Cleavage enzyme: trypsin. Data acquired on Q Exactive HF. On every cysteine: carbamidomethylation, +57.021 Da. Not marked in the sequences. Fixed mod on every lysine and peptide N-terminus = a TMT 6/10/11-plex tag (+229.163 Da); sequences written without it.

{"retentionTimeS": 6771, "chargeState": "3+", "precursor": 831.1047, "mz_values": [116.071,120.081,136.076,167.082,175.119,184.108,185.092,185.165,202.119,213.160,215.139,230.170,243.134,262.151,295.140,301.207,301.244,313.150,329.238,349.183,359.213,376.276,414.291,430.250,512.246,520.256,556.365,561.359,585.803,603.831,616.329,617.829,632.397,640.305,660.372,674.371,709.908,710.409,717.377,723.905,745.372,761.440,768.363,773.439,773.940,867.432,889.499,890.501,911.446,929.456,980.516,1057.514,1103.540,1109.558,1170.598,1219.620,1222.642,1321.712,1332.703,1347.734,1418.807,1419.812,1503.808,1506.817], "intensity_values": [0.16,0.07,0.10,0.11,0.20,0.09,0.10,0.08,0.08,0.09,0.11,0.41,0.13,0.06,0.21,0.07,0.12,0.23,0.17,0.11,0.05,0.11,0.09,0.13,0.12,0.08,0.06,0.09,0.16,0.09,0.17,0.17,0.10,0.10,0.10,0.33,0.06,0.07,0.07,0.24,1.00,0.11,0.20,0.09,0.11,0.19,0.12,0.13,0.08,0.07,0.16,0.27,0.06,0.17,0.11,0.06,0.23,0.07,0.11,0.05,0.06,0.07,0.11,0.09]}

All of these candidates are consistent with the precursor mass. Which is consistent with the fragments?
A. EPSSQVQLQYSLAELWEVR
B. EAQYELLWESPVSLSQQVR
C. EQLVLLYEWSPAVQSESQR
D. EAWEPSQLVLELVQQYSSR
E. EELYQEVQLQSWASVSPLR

D, peptide EAWEPSQLVLELVQQYSSR.

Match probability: 99%
Peaks accounted for:
| m/z | ion |
|---|---|
| 175.119 | y1 |
| 262.151 | y2 |
| 349.183 | y3 |
| 512.246 | y4 |
| 640.305 | y5 |
| 768.363 | y6 |
| 867.432 | y7 |
| 980.516 | y8 |
| 1109.558 | y9 |
| 1222.642 | y10 |
| 1321.712 | y11 |
| 359.213 | b1 |
| 430.250 | b2 |
| 616.329 | b3 |
| 745.372 | b4 |
| 929.456 | b6 |
| 1057.514 | b7 |
| 1170.598 | b8 |
| 911.446 | b6-H2O |
| 717.377 | a4 |
| 167.082 | internal PS-H2O |
| 185.092 | internal PS |
| 185.165 | internal LV-CO |
| 213.160 | internal LV |
| 215.139 | internal LE-CO |
| 243.134 | internal LE |
| 295.140 | internal PSQ-H2O |
| 313.150 | internal PSQ |
| 136.076 | immonium Y |
| 230.170 | tag ion |